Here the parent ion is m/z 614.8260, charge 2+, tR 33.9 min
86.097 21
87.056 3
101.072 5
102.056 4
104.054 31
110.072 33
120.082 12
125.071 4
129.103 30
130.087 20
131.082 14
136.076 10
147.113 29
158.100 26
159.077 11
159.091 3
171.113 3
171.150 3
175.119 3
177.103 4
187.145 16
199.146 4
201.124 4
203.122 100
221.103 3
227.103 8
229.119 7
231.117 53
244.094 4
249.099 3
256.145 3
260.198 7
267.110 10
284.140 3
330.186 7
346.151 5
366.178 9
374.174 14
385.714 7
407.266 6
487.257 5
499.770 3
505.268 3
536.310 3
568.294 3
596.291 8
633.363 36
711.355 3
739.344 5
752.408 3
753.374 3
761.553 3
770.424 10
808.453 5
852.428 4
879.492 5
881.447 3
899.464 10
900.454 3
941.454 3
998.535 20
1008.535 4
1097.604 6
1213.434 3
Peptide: MVVEHPEFLK
ID confidence: 99%
Modifications: none; Mass error: +4.3 ppm; Bond coverage: 9 of 9; Order taken from the database: none
Ion assignments:
86.097 21 immonium L/I
87.056 3 none
101.072 5 none
102.056 4 immonium E
104.054 31 immonium M
110.072 33 immonium H
120.082 12 immonium F
125.071 4 none
129.103 30 y1-H2O
130.087 20 y1-NH3
131.082 14 none
136.076 10 none
147.113 29 y1
158.100 26 none
159.077 11 none
159.091 3 none
171.113 3 none
171.150 3 internal VV-CO
175.119 3 none
177.103 4 none
187.145 16 none
199.146 4 internal VV
201.124 4 internal VE-CO
203.122 100 a2
221.103 3 none
227.103 8 internal PE
229.119 7 internal VE
231.117 53 b2
244.094 4 none
249.099 3 internal EH-H2O
256.145 3 none
260.198 7 y2
267.110 10 internal EH
284.140 3 none
330.186 7 b3
346.151 5 none
366.178 9 internal VEH
374.174 14 internal PEF
385.714 7 y6^2
407.266 6 y3
487.257 5 internal PEFL
499.770 3 y8^2
505.268 3 none
536.310 3 y4
568.294 3 a5
596.291 8 b5
633.363 36 y5
711.355 3 none
739.344 5 none
752.408 3 y6-H2O
753.374 3 none
761.553 3 none
770.424 10 y6
808.453 5 none
852.428 4 none
879.492 5 none
881.447 3 y7-H2O
899.464 10 y7
900.454 3 none
941.454 3 none
998.535 20 y8
1008.535 4 none
1097.604 6 y9
1213.434 3 none

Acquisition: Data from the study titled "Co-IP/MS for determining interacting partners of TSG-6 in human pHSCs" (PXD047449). Origin (species): Homo sapiens. Conditions of this sample: material: primary hepatic stellate cells; treatment: vehicle (PBS); time: 1 h; extract: anti-His tag co-immunoprecipitation. Proteins were cut into peptides with trypsin. Instrument: Orbitrap Fusion (fragmentation by HCD).